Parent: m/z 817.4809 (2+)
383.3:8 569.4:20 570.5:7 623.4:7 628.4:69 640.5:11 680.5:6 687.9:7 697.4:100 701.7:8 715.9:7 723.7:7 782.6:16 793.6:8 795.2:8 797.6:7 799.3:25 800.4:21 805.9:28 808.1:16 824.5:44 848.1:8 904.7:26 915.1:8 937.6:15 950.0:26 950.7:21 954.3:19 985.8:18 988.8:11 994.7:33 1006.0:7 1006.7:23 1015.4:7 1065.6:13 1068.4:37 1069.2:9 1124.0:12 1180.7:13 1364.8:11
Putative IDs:
1) [+57.0215]-IVIADAGLPVPDGVLK: 70%
Peak assignments: b3 at 383.3 | b5 at 569.4 | b5+i at 570.5 | b6-NH3 at 623.4 | y6 at 628.4 | b6 at 640.5 | b7-NH3 at 680.5 | b7 at 697.4 | y8 at 824.5 | y9 at 937.6 | b10-H2O at 988.8 | y10 at 994.7 | b10 at 1006.7 | y11 at 1065.6 | y12 at 1180.7 | y14 at 1364.8

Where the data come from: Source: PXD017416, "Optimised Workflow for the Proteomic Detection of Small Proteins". Species of origin: Bacillus subtilis subsp. subtilis str. 168. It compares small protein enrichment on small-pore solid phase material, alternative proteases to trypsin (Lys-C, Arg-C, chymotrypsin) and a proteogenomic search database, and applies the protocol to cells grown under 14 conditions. For digestion, trypsin was used. Fragmentation technique: CID. Fragment m/z values are accurate only to about 0.5.